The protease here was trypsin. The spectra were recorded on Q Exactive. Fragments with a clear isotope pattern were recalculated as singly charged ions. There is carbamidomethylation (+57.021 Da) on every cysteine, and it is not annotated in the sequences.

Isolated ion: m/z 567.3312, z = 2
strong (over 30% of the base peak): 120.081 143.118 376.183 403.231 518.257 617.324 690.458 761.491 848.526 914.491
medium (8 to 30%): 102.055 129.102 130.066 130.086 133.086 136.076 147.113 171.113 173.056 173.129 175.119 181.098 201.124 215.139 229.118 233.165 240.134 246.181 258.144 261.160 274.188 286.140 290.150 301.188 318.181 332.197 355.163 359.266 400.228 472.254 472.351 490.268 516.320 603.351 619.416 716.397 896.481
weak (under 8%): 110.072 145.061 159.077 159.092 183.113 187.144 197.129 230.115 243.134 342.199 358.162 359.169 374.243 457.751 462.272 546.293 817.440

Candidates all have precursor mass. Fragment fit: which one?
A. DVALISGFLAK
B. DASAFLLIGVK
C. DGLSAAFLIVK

C, namely DGLSAAFLIVK. For the b and y ions, the match counts are 3 for A, 2 for B and 10 for C.

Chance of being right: 99%
Peak annotations: 147.113 is y1, 246.181 is y2, 359.266 is y3, 472.351 is y4, 619.416 is y5, 690.458 is y6, 761.491 is y7, 848.526 is y8, 173.056 is b2, 286.140 is b3, 129.102 is y1-H2O, 130.086 is y1-NH3, 355.163 is b4-H2O, 145.061 is a2, 258.144 is a3, 230.115 is int(SAA), 290.150 is int(AAF), 332.197 is int(AFL), 374.243 is int(FLI), 120.081 is Imm-F